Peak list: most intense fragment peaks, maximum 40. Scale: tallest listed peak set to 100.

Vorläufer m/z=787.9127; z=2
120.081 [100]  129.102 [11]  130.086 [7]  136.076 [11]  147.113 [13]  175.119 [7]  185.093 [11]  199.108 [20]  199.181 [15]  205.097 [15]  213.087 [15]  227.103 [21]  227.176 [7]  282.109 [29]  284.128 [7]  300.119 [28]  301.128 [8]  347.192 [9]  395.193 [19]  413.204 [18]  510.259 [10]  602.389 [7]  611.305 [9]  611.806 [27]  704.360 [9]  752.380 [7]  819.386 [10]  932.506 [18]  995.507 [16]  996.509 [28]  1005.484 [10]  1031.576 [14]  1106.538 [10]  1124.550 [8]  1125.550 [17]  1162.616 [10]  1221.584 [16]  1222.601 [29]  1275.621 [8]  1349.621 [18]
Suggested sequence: (+26)-DASLMVTNDGATILK (very likely)
Mods: an acetaldehyde adduct on the N-terminus
Theoretical neutral mass: 1573.8022 Da
Precursor mass error: +5.5 ppm
Share of listed intensity explained: 31%
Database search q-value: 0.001
Source protein: T-complex protein 1 subunit beta (CCT2, P78371)
Precursor neutral mass: 1573.811 Da
Ions assigned:
129.102 y1-H2O
130.086 y1-NH3
147.113 y1
185.093 a2
213.087 b2
282.109 b3-H2O
300.119 b3
395.193 b4-H2O
413.204 b4
602.389 y6
932.506 y9
1031.576 y10
1162.616 y11

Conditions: The sample comes from Homo sapiens. Experimental condition: strain: HEK293T; material: cells; treatment: bait: NME4. Enzymatic digestion was performed using trypsin. Note that the data were acquired on Q Exactive HF with HCD fragmentation.